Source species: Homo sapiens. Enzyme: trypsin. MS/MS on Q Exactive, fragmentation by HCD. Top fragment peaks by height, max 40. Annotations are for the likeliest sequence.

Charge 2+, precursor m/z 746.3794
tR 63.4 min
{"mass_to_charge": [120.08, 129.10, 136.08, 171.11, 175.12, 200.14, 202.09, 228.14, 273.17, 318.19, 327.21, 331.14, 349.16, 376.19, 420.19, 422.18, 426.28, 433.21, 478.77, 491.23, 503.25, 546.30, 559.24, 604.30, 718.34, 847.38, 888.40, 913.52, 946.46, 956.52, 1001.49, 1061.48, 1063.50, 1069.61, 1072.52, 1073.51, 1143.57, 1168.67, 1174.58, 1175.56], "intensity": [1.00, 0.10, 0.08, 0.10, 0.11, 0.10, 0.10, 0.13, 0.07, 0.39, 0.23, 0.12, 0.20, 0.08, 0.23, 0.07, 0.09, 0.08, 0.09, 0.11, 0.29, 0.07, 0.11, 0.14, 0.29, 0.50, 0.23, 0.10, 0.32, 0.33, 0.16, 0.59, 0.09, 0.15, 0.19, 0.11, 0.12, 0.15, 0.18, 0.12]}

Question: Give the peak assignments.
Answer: 175.12 [y1+], 503.25 [y4+], 604.30 [y5+], 718.34 [y6+], 847.38 [y7+], 946.46 [y8+], 1061.48 [y9+], 1174.58 [y10+], 171.11 [b2+], 318.19 [b3+], 546.30 [b5+], 376.19 [int. FLD], 433.21 [int. GFLD], 120.08 [Imm-F]

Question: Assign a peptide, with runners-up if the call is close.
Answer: LGFLDVENTPC[Carbamidomethyl]AR, probability 99%

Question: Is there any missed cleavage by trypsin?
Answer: No missed cleavages.